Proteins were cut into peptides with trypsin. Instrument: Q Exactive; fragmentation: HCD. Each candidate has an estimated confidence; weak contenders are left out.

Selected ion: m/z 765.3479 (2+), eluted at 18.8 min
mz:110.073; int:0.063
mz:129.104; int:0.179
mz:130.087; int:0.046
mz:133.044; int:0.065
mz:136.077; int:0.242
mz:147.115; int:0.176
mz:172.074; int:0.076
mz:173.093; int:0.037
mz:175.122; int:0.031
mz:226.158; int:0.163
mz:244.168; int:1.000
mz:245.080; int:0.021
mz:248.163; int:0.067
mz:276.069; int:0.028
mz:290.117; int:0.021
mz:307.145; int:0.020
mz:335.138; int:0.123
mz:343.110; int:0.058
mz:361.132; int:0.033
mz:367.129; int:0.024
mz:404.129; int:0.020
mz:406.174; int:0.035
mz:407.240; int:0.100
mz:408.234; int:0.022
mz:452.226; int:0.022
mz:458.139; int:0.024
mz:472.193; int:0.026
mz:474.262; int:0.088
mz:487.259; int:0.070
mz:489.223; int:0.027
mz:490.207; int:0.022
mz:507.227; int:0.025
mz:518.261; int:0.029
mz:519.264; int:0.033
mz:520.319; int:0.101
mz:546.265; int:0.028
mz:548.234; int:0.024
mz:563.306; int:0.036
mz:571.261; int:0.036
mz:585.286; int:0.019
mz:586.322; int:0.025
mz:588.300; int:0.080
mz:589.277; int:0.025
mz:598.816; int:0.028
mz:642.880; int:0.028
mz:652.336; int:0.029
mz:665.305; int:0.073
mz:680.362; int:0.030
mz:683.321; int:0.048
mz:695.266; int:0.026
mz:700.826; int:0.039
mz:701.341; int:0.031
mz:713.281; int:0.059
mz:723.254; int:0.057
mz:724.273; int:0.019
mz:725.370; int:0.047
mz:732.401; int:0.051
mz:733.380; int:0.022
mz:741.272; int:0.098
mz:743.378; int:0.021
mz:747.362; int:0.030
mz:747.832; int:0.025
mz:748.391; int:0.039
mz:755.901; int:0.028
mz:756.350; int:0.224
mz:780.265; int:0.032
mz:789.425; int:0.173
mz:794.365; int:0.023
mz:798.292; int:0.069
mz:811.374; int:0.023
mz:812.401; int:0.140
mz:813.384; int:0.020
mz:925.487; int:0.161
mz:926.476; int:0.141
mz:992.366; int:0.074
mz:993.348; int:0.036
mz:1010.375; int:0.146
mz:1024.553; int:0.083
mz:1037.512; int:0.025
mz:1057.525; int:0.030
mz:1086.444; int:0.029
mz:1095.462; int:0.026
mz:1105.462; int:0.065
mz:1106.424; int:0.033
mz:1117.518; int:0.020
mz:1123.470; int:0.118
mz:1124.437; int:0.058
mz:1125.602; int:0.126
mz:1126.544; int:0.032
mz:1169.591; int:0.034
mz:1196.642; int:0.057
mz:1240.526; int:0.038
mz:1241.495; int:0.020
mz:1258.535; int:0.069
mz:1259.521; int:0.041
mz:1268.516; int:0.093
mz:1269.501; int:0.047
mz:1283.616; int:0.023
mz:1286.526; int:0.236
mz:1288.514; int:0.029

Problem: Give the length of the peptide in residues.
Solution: 13 residues long.

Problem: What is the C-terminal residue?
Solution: K, that is, lysine.

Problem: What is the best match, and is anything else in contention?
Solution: EAC(+57.02)DQHGPDLYPK, confident

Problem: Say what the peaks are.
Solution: 147.115 [y(1)], 244.168 [y(2)], 520.319 [y(4)], 732.401 [y(6)], 789.425 [y(7)], 926.476 [y(8)], 585.286 [y(10) 2+], 665.305 [y(11) 2+], 700.826 [y(12) 2+], 741.272 [b(6)], 798.292 [b(7)], 1010.375 [b(9)], 1123.470 [b(10)], 1286.526 [b(11)], 129.104 [y(1)-H2O], 130.087 [y(1)-NH3], 226.158 [y(2)-H2O], 1037.512 [y(9)-NH3], 519.264 [y(9)-NH3 2+], 343.110 [b(3)-H2O], 458.139 [b(4)-H2O], 723.254 [b(6)-H2O], 992.366 [b(9)-H2O], 993.348 [b(9)-NH3], 1106.424 [b(10)-NH3], 1268.516 [b(11)-H2O], 1269.501 [b(11)-NH3], 173.093 [a(2)], 713.281 [a(6)], 1095.462 [a(10)], 1258.535 [a(11)], 276.069 [internal C(+57.02)D], 404.129 [internal C(+57.02)DQ], 110.073 [immonium H], 133.044 [immonium C(cam)], 136.077 [immonium Y]

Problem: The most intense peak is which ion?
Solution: The peak at m/z 244.168 is assigned to y(2), which represents the last 2 residues (PK), charge 1+.